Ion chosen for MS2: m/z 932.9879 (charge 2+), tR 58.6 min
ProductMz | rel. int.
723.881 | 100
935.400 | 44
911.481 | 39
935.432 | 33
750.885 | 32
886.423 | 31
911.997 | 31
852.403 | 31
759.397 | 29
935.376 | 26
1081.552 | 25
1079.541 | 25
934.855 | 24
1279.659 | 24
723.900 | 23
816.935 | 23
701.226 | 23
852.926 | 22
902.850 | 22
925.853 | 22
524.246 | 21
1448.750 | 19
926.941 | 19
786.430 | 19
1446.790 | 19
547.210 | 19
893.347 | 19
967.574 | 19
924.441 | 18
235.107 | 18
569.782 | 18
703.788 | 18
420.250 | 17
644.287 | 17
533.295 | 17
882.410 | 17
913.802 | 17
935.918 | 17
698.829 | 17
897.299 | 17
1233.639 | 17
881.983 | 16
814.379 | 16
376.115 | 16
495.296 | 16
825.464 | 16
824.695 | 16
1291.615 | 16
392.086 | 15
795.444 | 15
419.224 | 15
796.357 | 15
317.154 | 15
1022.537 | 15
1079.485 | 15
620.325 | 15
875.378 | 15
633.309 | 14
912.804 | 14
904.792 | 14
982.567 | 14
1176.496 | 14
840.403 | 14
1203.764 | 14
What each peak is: nothing assigned
Top hit: unknown
Measured neutral mass: 1863.961 Da

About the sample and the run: Sample conditions: organism: Macaca fascicularis; material: sperm. Peptides were generated by digestion with trypsin. The instrument in this experiment was timsTOF Pro.